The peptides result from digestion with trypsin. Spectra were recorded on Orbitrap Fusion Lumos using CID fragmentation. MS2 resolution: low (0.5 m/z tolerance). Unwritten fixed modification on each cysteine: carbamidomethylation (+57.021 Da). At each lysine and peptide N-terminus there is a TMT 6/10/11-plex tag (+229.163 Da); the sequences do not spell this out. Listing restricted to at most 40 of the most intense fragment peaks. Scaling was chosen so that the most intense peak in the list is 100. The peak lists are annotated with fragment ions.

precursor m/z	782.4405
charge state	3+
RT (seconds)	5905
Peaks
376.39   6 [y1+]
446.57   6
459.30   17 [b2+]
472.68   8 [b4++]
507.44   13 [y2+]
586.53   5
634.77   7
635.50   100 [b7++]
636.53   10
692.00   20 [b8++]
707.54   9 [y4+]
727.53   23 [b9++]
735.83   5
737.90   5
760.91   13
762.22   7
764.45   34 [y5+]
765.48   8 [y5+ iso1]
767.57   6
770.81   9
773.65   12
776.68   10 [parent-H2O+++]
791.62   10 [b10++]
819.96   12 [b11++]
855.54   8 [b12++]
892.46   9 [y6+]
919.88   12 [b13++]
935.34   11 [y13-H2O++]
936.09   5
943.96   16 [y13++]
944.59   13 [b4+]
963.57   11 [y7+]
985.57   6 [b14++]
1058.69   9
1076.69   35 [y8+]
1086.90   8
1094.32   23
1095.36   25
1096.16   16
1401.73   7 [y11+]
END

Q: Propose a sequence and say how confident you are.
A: {"NDQKPLDLAQGAEMK": "99%"}

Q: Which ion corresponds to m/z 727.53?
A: Identity of m/z 727.53: b9++ - the first 9 residues (NDQKPLDLA), charge 2+.

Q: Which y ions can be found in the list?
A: y1, y2, y4, y5, y6, y7, y8, y11 and y13.

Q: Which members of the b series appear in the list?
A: b2, b4, b7, b8, b9, b10, b11, b12, b13 and b14.

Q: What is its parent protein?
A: Oxysterol-binding protein-related protein 1 (OSBPL1A, Q9BXW6), residues 208 to 222.